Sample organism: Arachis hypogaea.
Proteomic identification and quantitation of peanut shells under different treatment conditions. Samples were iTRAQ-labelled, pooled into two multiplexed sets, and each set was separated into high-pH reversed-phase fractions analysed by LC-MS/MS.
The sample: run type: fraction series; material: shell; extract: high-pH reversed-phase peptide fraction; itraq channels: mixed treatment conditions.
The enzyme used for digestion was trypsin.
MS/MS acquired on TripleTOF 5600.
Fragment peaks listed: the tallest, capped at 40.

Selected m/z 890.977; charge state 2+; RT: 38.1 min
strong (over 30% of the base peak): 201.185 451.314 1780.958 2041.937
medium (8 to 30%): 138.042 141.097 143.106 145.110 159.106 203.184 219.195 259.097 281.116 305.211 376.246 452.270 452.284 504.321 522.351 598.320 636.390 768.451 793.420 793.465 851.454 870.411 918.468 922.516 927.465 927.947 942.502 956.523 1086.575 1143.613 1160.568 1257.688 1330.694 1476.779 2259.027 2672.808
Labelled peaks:
451.314  y1
1143.613  y7
452.284  b1
1086.575  b6
305.211  whole tag
Peptide matches:
1. [iTRAQ8plex]-FWATYIDEK[iTRAQ8plex] (prob. 0.80)
Observed mass: 1779.939 Da